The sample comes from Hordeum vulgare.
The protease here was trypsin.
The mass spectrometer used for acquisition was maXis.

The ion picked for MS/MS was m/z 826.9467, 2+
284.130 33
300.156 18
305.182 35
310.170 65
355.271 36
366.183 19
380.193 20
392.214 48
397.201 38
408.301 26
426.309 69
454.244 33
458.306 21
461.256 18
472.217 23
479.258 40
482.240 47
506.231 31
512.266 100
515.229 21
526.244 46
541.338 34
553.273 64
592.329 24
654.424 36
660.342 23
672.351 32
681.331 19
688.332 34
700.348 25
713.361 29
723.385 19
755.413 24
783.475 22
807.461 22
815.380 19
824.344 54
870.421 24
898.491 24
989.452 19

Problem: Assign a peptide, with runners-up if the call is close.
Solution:
1. ILKADIEDYLSSASK | very high, 99%

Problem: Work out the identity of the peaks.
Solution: 300.16 int ADI, 305.18 y3, 355.27 b3, 392.21 y4, 408.30 b4-18, 426.31 b4, 541.34 b5, 592.33 y6, 654.42 b6, 870.42 y8, 898.49 b8

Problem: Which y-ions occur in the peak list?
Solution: y3, y4, y6 and y8.